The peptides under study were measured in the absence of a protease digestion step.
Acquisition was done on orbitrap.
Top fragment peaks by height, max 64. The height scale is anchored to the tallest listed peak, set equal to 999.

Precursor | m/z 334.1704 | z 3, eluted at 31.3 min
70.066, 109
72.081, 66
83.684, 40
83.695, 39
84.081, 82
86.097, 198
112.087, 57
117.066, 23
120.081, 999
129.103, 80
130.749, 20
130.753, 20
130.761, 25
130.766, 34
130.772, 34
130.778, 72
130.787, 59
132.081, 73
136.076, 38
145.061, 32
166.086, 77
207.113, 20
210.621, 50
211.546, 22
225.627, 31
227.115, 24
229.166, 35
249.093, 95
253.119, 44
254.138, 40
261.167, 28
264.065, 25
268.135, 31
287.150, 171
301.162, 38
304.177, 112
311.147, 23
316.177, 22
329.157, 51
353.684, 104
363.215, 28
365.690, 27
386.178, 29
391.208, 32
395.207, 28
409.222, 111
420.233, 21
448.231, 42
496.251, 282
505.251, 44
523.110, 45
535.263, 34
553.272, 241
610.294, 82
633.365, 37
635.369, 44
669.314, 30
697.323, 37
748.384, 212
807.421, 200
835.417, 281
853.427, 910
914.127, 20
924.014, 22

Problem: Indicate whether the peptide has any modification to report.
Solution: Negative.

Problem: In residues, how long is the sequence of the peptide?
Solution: The peptide is 9 residues long.

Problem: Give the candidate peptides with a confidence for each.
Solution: FRSGGSRSF (confident, 99%)

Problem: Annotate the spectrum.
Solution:
166.086,y1
253.119,y2
409.222,y3
496.251,y4
553.272,y5
610.294,y6
697.323,y7
853.427,y8
304.177,b2
391.208,b3
448.231,b4
505.251,b5
748.384,b7
835.417,b8
535.263,y5-H2O
268.135,y5-H2O++
287.150,b2-NH3
365.690,b7-H2O++
363.215,a3
420.233,a4
807.421,a8
117.066,internal SG-CO
145.061,internal SG
301.162,internal RSG
112.087,imm. R-NH3
120.081,imm. F

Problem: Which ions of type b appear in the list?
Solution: b2, b3, b4, b5, b7 and b8.

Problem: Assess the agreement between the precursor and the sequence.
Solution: Calculated m/z 334.1702 implies an error of +0.7 ppm.